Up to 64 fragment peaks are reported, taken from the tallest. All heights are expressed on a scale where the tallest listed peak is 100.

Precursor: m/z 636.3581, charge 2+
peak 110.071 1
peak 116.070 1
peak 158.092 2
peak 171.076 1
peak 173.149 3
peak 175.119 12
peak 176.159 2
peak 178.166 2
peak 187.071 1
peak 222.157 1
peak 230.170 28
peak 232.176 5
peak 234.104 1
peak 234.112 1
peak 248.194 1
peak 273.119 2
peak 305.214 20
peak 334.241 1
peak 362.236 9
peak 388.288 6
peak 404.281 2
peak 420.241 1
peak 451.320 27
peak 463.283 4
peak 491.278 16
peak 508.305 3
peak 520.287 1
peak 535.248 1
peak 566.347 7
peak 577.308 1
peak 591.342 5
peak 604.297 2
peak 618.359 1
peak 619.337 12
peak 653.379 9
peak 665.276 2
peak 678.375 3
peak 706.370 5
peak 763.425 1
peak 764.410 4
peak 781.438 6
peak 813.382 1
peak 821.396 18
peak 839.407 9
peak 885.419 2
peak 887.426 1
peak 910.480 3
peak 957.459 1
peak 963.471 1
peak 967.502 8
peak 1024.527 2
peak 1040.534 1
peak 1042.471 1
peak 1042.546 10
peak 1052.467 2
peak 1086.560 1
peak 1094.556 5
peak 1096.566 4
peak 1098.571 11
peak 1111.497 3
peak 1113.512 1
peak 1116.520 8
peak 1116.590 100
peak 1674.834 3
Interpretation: (+304.21)-GADASDK(+304.21) (80%)
Fragment annotation:
- y1 +K(+304.21), 451.320
- y2 +D, 566.347
- y3 +S, 653.379
- y6 +ADA, 910.480
- b1 +(+304.21)-G, 362.236
- b4 +ADA, 619.337
- b5 +S, 706.370
- b6 +D, 821.396
- a1, 334.241
- a4, 591.342
- a5, 678.375
- cleaved tag, 305.214

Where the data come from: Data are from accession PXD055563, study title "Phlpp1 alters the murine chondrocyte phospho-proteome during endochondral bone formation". Source species: Mus musculus. Conditions of this sample: material: chondrocytes; extract: total protein (unenriched); fraction: 07. Enzyme: trypsin. Instrument for these spectra: Orbitrap Fusion Lumos.